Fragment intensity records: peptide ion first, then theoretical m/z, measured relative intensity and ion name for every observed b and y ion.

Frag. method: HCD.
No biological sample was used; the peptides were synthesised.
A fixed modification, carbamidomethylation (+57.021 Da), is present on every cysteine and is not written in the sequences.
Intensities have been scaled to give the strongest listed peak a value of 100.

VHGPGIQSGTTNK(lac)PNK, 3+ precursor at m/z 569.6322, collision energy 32
[358.208,100] (y3)
[561.314,95] (b6)
[237.135,62] (b2)
[448.230,53] (b5)
[1018.516,45] (y9)
[773.415,38] (y6)
[558.325,33] (y4)
[672.367,32] (y5)
[689.373,27] (b7)
[931.484,27] (y8)
[874.463,19] (y7)
[294.156,17] (b3)
[147.113,15] (y1)
[281.161,14] (b6 2+)
[345.190,12] (b7 2+)
[261.156,11] (y2)
[776.405,7] (b8)
[387.211,6] (y6 2+)
[833.426,6] (b9)
[388.706,6] (b8 2+)
[675.344,5] (b13 2+)
[509.762,5] (y9 2+)
[131.081,5] (y2 2+)
[934.474,3] (b10)
[279.666,2] (y4 2+)
[417.217,2] (b9 2+)
[466.246,2] (y8 2+)
[707.370,2] (y13 2+)
[575.286,2] (b12 2+)
[1149.565,1] (b12)
[224.619,1] (b5 2+)
[518.265,1] (b11 2+)
[1146.575,1] (y10)
[437.735,1] (y7 2+)
[467.741,1] (b10 2+)
[336.687,1] (y5 2+)
[735.881,1] (y14 2+)
[1316.680,1] (y12)
[804.410,1] (y15 2+)

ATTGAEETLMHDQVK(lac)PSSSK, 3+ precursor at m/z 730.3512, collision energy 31
[173.092,100] (b2)
[505.262,52] (y5)
[958.457,24] (y17 2+)
[894.428,23] (y15 2+)
[705.378,19] (y6)
[1008.981,18] (y18 2+)
[147.113,17] (y1)
[592.799,16] (y10 2+)
[829.906,16] (y14 2+)
[929.946,13] (y16 2+)
[658.319,10] (y11 2+)
[765.385,9] (y13 2+)
[321.177,9] (y3)
[1315.631,9] (y11)
[1184.591,8] (y10)
[1047.532,7] (y9)
[804.446,7] (y7)
[932.505,7] (y8)
[714.861,7] (y12 2+)
[402.198,5] (b5)
[331.161,4] (b4)
[234.145,4] (y2)
[891.422,3] (b16 2+)
[1005.456,3] (b10)
[1529.763,3] (y13)
[408.209,2] (y4)
[1428.715,1] (y12)
[524.269,1] (y9 2+)
[402.727,1] (y7 2+)
[1059.505,1] (y19 2+)
[161.092,1] (y3 2+)
[1142.515,1] (b11)

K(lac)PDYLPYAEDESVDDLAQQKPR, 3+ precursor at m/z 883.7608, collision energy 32
[175.119,100] (y1)
[840.505,35] (y7)
[727.421,35] (y6)
[298.176,35] (b2)
[272.172,32] (y2)
[980.966,30] (y17 2+)
[689.350,30] (b5)
[413.203,19] (b3)
[1070.559,19] (y9)
[400.267,14] (y3)
[576.266,14] (b4)
[1225.079,13] (y21 2+)
[585.317,13] (y10 2+)
[656.384,12] (y5)
[528.325,11] (y4)
[1256.659,9] (y11)
[949.467,9] (b7)
[955.532,8] (y8)
[364.214,7] (y6 2+)
[628.833,7] (y11 2+)
[932.440,6] (y16 2+)
[1385.702,5] (y12)
[420.756,5] (y7 2+)
[1037.508,5] (y18 2+)
[478.270,5] (y8 2+)
[850.908,4] (y15 2+)
[575.277,4] (b9 2+)
[1176.553,4] (y20 2+)
[1169.627,4] (y10)
[1264.573,4] (b10)
[632.790,3] (b10 2+)
[1500.729,3] (y13)
[750.868,3] (y13 2+)
[535.783,3] (y9 2+)
[1119.040,2] (y19 2+)
[693.355,2] (y12 2+)
[393.705,2] (b6 2+)
[1629.771,1] (y14)
[790.362,1] (b13 2+)
[786.403,1] (b6)

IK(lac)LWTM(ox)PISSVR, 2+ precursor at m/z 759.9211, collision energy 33
[314.207,100] (b2)
[658.388,56] (y6)
[1205.635,51] (y10)
[1092.551,46] (y9)
[175.119,46] (y1)
[906.471,43] (y8)
[427.292,36] (b3)
[805.424,15] (y7)
[448.251,8] (y4)
[361.219,5] (y3)

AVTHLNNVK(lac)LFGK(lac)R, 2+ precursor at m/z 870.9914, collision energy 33
[1219.679,100] (y9)
[1332.763,77] (y10)
[892.525,37] (y6)
[409.219,32] (b4)
[1105.636,30] (y8)
[735.415,25] (y11 2+)
[579.325,19] (y4)
[692.409,18] (y5)
[991.594,18] (y7)
[432.257,18] (y3)
[175.119,18] (y1)
[522.303,17] (b5)
[785.939,12] (y12 2+)
[1469.822,12] (y11)
[171.113,10] (b2)
[750.389,7] (b7)
[849.458,7] (b8)
[636.346,7] (b6)
[1049.574,5] (b9)
[1570.870,4] (y12)
[1162.658,3] (b10)
[1309.726,3] (b11)

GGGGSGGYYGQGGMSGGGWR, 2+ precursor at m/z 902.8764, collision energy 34
[1049.458,100] (y11)
[1212.521,72] (y12)
[864.378,60] (y9)
[619.295,21] (y6)
[992.437,20] (y10)
[1375.585,16] (y13)
[807.357,16] (y8)
[1489.628,16] (y15)
[532.263,15] (y5)
[1432.606,15] (y14)
[175.119,13] (y1)
[750.335,8] (y7)
[316.125,5] (b5)
[475.241,5] (y4)
[593.231,4] (b8)
[229.093,4] (b4)
[418.220,4] (y3)
[373.147,3] (b6)
[1576.660,3] (y16)
[430.168,2] (b7)
[172.072,2] (b3)
[361.198,2] (y2)
[756.295,2] (b9)
[115.050,2] (b2)
[606.764,1] (y12 2+)
[525.233,1] (y11 2+)
[941.375,1] (b11)
[813.316,1] (b10)

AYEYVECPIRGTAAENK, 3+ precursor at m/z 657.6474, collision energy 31
[235.108,100] (b2)
[804.396,81] (y14 2+)
[673.330,69] (y12 2+)
[261.156,55] (y2)
[722.864,50] (y13 2+)
[868.917,38] (y15 2+)
[364.150,35] (b3)
[147.113,34] (y1)
[608.809,32] (y11 2+)
[1056.580,16] (y10)
[855.893,16] (b15 2+)
[532.273,13] (y5)
[1345.653,12] (y12)
[791.372,11] (b14 2+)
[390.198,11] (y3)
[528.793,9] (y10 2+)
[641.300,6] (b10 2+)
[633.320,6] (y6)
[690.342,6] (y7)
[1216.610,6] (y11)
[626.282,4] (b5)
[423.725,4] (y8 2+)
[846.443,3] (y8)
[231.121,3] (y4 2+)
[755.325,3] (b6)
[131.081,2] (y2 2+)
[959.527,1] (y9)

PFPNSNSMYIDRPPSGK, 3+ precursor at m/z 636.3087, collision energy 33
[1032.547,100] (y9)
[831.899,88] (y15 2+)
[869.484,78] (y8)
[756.400,66] (y7)
[245.128,56] (b2)
[641.373,41] (y6)
[485.272,38] (y5)
[1163.588,34] (y10)
[783.372,34] (y14 2+)
[1250.620,29] (y11)
[1451.695,25] (y13)
[726.351,24] (y13 2+)
[1364.663,19] (y12)
[147.113,17] (y1)
[625.814,13] (y11 2+)
[905.433,13] (y16 2+)
[1565.738,10] (y14)
[204.134,10] (y2)
[321.190,8] (y6 2+)
[516.777,8] (y9 2+)
[582.298,8] (y10 2+)
[682.835,6] (y12 2+)
[435.246,6] (y8 2+)
[388.219,5] (y4)
[744.331,4] (b7)
[291.166,3] (y3)
[543.256,3] (b5)
[456.224,2] (b4)
[657.299,2] (b6)

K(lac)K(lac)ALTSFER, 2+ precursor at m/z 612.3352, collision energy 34
[823.431,100] (y7)
[1023.547,27] (y8)
[752.394,25] (y6)
[639.310,20] (y5)
[401.239,18] (b2)
[472.277,17] (b3)
[175.119,11] (y1)
[538.262,8] (y4)
[451.230,2] (y3)
[304.162,2] (y2)
[585.361,2] (b4)
[512.277,1] (y8 2+)

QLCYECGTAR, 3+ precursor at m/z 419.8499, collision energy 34
[175.119,100] (y1)
[242.150,44] (b2)
[402.181,35] (b3)

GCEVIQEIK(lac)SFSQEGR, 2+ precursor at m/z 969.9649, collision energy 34
[1380.675,100] (y11)
[1010.490,91] (y8)
[810.374,82] (y7)
[1123.574,77] (y9)
[1252.617,74] (y10)
[1493.759,66] (y12)
[576.274,34] (y5)
[175.119,26] (y1)
[723.342,24] (y6)
[232.140,23] (y2)
[1592.828,14] (y13)
[361.183,12] (y3)
[446.170,11] (b4)
[489.242,10] (y4)
[347.102,7] (b3)
[1721.870,3] (y14)

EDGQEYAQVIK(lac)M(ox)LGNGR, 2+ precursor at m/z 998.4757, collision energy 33
[232.140,100] (y2)
[175.119,16] (y1)
[430.157,14] (b4)
[559.199,9] (b5)
[793.300,6] (b7)
[245.077,5] (b2)
[921.358,5] (b8)
[722.263,4] (b6)
[1020.427,3] (b9)
[302.098,2] (b3)

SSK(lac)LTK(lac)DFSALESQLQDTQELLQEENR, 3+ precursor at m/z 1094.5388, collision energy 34
[175.119,100] (y1)
[675.306,84] (y5)
[289.162,72] (y2)
[788.390,67] (y6)
[488.271,53] (b4)
[375.187,50] (b3)
[547.247,44] (y4)
[1259.623,40] (y10)
[1030.516,38] (y8)
[901.474,34] (y7)
[1374.650,33] (y11)
[589.319,30] (b5)
[418.204,28] (y3)
[1502.708,23] (y12)